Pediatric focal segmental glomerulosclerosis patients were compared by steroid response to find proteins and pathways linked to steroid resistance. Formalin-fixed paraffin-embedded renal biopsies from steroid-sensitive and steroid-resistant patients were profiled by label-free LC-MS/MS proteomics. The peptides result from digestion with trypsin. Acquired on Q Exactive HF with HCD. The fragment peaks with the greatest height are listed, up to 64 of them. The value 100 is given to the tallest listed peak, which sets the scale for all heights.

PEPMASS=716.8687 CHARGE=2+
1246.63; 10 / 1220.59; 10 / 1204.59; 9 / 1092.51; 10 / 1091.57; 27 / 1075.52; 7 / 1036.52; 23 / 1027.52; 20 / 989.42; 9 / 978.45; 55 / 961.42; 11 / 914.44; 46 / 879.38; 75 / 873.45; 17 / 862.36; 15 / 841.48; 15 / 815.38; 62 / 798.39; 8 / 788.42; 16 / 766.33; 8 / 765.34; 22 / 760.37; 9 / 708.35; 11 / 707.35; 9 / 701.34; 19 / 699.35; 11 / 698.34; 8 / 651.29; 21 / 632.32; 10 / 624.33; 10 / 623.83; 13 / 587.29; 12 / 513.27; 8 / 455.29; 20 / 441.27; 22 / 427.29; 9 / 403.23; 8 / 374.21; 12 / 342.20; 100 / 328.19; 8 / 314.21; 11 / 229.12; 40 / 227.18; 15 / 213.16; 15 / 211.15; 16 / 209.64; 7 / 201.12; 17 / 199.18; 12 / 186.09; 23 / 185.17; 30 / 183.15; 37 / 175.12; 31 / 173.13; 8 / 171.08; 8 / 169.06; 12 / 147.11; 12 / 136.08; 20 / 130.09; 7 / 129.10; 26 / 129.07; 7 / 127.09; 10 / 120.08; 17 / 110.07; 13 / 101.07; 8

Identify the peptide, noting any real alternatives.
IDILVNNGGM[Oxidation]SQR
Estimated probability: 99%

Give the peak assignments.
ion	m/z
imm Q	101.07
y1	175.12
a2	201.12
b2	229.12
a3	314.21
b3	342.20
a4	427.29
int DILV	441.27
b4	455.29
y6	651.29
y7-CH4SO	701.34
p-NH3++	708.35
y7	765.34
y8-CH4SO	815.38
y8-NH3	862.36
y8	879.38
y9-CH4SO	914.44
y9-NH3	961.42
y9	978.45

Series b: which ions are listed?
b2, b3 and b4.

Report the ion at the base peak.
What appears at m/z 342.20 is b3, namely the first 3 residues (IDI), charge 1+.

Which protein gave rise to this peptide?
Dehydrogenase/reductase SDR family member 7 (DHRS7, Q9Y394), residues 132 to 144.